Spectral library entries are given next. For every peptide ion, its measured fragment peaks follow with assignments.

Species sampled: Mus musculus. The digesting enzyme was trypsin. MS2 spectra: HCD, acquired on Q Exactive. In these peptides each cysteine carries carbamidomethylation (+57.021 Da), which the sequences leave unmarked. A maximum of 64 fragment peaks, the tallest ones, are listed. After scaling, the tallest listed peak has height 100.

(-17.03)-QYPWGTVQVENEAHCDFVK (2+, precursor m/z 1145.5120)
peak 159.333 I=18
peak 168.064 I=23
peak 187.140 I=18
peak 204.087 I=26
peak 228.132 I=26 internal VQ
peak 256.145 I=34
peak 282.999 I=23
peak 326.571 I=26
peak 348.601 I=24
peak 351.264 I=24
peak 372.153 I=37 b3
peak 377.389 I=25
peak 424.198 I=70
peak 442.211 I=40
peak 558.231 I=33 b4
peak 615.256 I=32 b5
peak 668.308 I=42 y5
peak 669.340 I=36
peak 698.297 I=64 b6-H2O
peak 716.298 I=59 b6
peak 805.366 I=50 y6
peak 866.888 I=68 y15^2
peak 876.411 I=37 y7
peak 1008.467 I=65 y17^2
peak 1049.097 I=35
peak 1248.525 I=100 y10
peak 1458.620 I=42 y12-NH3
peak 1475.647 I=54 y12
peak 1514.670 I=39
peak 1574.728 I=42 y13
peak 1676.786 I=48
peak 1732.749 I=53
ID confidence: confident

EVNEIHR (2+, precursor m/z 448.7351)
peak 70.066 I=73
peak 72.081 I=42 immonium V
peak 74.061 I=19
peak 84.045 I=23 immonium E-H2O
peak 84.081 I=40
peak 86.097 I=44 immonium L/I
peak 89.071 I=62
peak 92.165 I=11
peak 100.076 I=10
peak 101.071 I=10
peak 102.055 I=42 a1
peak 110.072 I=37 immonium H
peak 112.087 I=10 immonium R-NH3
peak 115.087 I=8
peak 120.081 I=11
peak 127.087 I=8
peak 129.103 I=46
peak 130.087 I=13
peak 136.076 I=10
peak 145.098 I=17
peak 147.113 I=34
peak 155.082 I=10
peak 158.093 I=11 y1-NH3
peak 161.092 I=11
peak 166.050 I=11
peak 173.092 I=18
peak 175.119 I=61 y1
peak 183.077 I=42
peak 183.113 I=45
peak 200.103 I=50
peak 201.124 I=60 a2
peak 204.080 I=10
peak 204.135 I=21
peak 211.108 I=17 b2-H2O
peak 216.098 I=8
peak 217.134 I=15
peak 226.119 I=14
peak 229.118 I=19 b2
peak 232.075 I=9
peak 234.145 I=11
peak 245.129 I=17
peak 301.188 I=37
peak 312.180 I=23 y2
peak 325.672 I=8 y5-H2O^2
peak 331.176 I=8
peak 341.187 I=8
peak 349.702 I=72
peak 362.031 I=8
peak 405.213 I=7
peak 425.264 I=12 y3
peak 430.244 I=12
peak 431.224 I=13
peak 431.718 I=8
peak 432.211 I=11
peak 439.728 I=20 parent-H2O^2
peak 443.560 I=10
peak 473.283 I=12
peak 501.274 I=11
peak 539.308 I=14
peak 557.811 I=8
peak 601.341 I=10
peak 654.306 I=8
peak 668.350 I=34 y5
peak 698.397 I=100
ID confidence: probable

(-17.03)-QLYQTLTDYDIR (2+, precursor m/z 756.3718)
peak 105.874 I=5
peak 110.072 I=24
peak 120.081 I=22
peak 127.087 I=11
peak 127.583 I=5
peak 129.066 I=7
peak 129.103 I=20
peak 130.065 I=6
peak 130.087 I=8
peak 133.044 I=8
peak 136.076 I=100 immonium Y
peak 147.113 I=13
peak 155.082 I=8
peak 159.092 I=10
peak 171.113 I=8
peak 173.129 I=8
peak 175.119 I=26 y1
peak 181.097 I=9
peak 197.128 I=9 a2
peak 201.124 I=18
peak 212.103 I=16
peak 227.175 I=7
peak 242.151 I=7
peak 274.122 I=11
peak 288.203 I=44 y2
peak 292.129 I=18 internal YQ
peak 301.186 I=11
peak 315.167 I=23
peak 349.157 I=6
peak 364.131 I=9
peak 390.192 I=7
peak 405.213 I=6 internal LYQ
peak 409.327 I=6
peak 445.473 I=6
peak 553.781 I=8 y9-H2O^2
peak 566.297 I=7 y4
peak 599.275 I=17 b5-H2O
peak 617.294 I=7 b5
peak 681.318 I=10 y5
peak 736.286 I=8
peak 782.365 I=40 y6
peak 824.396 I=11
peak 849.763 I=7
peak 862.345 I=8
peak 878.425 I=15 y7-NH3
peak 879.442 I=9
peak 895.441 I=16 y7
peak 916.460 I=12
peak 937.486 I=12
peak 948.445 I=8
peak 996.496 I=26 y8
peak 1122.544 I=8
peak 1123.560 I=16
peak 1124.546 I=13 y9
ID confidence: confident

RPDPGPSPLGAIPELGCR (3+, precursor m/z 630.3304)
peak 130.087 I=7
peak 136.076 I=24
peak 147.114 I=22
peak 157.134 I=8
peak 159.092 I=7
peak 169.098 I=7
peak 173.129 I=56
peak 175.120 I=17 y1
peak 183.150 I=11
peak 185.165 I=8
peak 186.124 I=8
peak 187.144 I=69
peak 199.109 I=10
peak 201.124 I=23
peak 211.108 I=8
peak 213.161 I=8
peak 215.140 I=39
peak 216.098 I=7
peak 226.120 I=7
peak 227.103 I=21
peak 228.135 I=30
peak 233.165 I=23
peak 242.151 I=8 internal LGA
peak 260.199 I=13
peak 261.160 I=12
peak 286.177 I=17
peak 299.173 I=17
peak 340.187 I=9 internal IPE
peak 366.181 I=29 y6^2
peak 369.188 I=14 b3
peak 372.226 I=19
peak 487.756 I=22 b10^2
peak 505.257 I=17 y4
peak 516.314 I=9
peak 523.275 I=21 b11^2
peak 538.273 I=41
peak 634.302 I=8 y5
peak 674.348 I=9
peak 689.339 I=8 b7-H2O
peak 707.354 I=10 b7
peak 730.445 I=10
peak 731.354 I=100 y6
peak 797.799 I=7
peak 806.459 I=9
peak 815.436 I=13
peak 844.909 I=22
peak 845.478 I=22
peak 925.532 I=8
peak 929.629 I=12
peak 962.515 I=9
peak 972.492 I=11 y9
peak 974.505 I=16 b10
peak 976.511 I=22
peak 996.582 I=9
peak 1017.532 I=7
peak 1018.550 I=8
peak 1033.554 I=35
peak 1034.543 I=11
peak 1042.714 I=8
peak 1045.540 I=33 b11
peak 1047.552 I=64
peak 1154.553 I=7
peak 1158.619 I=10 b12
peak 1159.637 I=10
ID confidence: confident

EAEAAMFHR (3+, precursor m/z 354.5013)
peak 84.045 I=34 immonium E-H2O
peak 86.097 I=15
peak 92.168 I=2
peak 102.055 I=46 a1
peak 104.053 I=28 immonium M
peak 110.060 I=4
peak 110.072 I=9 immonium H
peak 112.087 I=4 immonium R-NH3
peak 115.087 I=12 internal AA-CO
peak 116.071 I=3
peak 120.081 I=100 immonium F
peak 127.087 I=12
peak 130.050 I=6
peak 143.082 I=7 internal AA
peak 147.113 I=3
peak 155.082 I=82
peak 156.593 I=2 y2^2
peak 158.093 I=4 y1-NH3
peak 159.113 I=6
peak 173.092 I=20 a2
peak 175.091 I=10 internal AM-CO
peak 175.119 I=57 y1
peak 183.077 I=26 b2-H2O
peak 194.103 I=18
peak 201.087 I=11 b2
peak 203.086 I=2 internal AM
peak 219.150 I=2
peak 226.119 I=2
peak 230.128 I=7 y3^2
peak 250.645 I=3
peak 251.122 I=3
peak 253.167 I=6
peak 254.115 I=2 internal AEA-H2O
peak 264.643 I=3
peak 270.192 I=3
peak 272.123 I=3 internal AEA
peak 273.122 I=3
peak 290.147 I=9
peak 295.153 I=3 y2-NH3
peak 295.648 I=16 y4^2
peak 309.156 I=9
peak 312.122 I=5 b3-H2O
peak 312.178 I=22 y2
peak 315.175 I=3
peak 315.671 I=3
peak 324.179 I=7
peak 331.166 I=16 y5^2
peak 366.685 I=10 y6^2
peak 370.175 I=2
peak 371.242 I=2
peak 379.209 I=2
peak 387.199 I=40
peak 399.237 I=3
peak 422.201 I=18 y7-H2O^2
peak 459.247 I=39 y3
peak 474.732 I=2
peak 500.284 I=11
peak 528.279 I=29
peak 534.269 I=3
peak 590.289 I=21 y4
peak 647.351 I=2
peak 661.324 I=9 y5
peak 675.348 I=3
peak 732.369 I=3 y6
ID confidence: confident